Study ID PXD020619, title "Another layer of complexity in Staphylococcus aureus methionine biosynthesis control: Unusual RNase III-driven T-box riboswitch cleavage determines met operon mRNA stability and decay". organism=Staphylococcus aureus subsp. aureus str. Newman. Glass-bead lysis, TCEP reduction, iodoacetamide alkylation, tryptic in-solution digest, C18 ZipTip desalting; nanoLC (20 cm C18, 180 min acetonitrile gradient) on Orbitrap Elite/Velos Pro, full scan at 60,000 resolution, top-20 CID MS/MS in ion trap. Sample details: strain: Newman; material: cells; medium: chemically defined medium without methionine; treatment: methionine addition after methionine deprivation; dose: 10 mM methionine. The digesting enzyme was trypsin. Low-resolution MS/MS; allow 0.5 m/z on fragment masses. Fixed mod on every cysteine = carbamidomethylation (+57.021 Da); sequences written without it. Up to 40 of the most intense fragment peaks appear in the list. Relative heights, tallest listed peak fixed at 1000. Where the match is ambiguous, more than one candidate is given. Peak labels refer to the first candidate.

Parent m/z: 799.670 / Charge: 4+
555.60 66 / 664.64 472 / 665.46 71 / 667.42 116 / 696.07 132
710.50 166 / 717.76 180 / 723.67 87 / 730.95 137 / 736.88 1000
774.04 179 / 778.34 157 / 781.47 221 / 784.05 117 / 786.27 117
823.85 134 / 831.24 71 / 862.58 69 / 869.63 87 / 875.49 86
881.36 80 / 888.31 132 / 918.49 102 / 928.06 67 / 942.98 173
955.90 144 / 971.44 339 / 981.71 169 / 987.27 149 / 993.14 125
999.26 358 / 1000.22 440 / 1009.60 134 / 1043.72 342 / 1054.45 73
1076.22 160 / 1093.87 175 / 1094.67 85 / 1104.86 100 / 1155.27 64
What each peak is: 869.63 y15^2+ | 942.98 y16^2+ | 971.44 y17^2+ | 1000.22 y18^2+ | 1043.72 y19^2+ | 999.26 y27^3+ | 862.58 b8 | 1009.60 b9 | 955.90 b18^2+
Candidates: {"TVAK[Label:13C(6)15N(2)]PIDEFTSGGFEPILTESYQADK[Label:13C(6)15N(2)]VTK[Label:13C(6)15N(2)]": "90%"}
Elemental formula: C125[13C]18H223N27[15N]6O48 | Monoisotopic mass: 3194.6449 Da | Bond coverage: 9 of 28 | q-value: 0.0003 | Protein's organism: Staphylococcus aureus | Order not fixed by the main ion series: T1-V2, A3-E8, E15-L18, T19-K29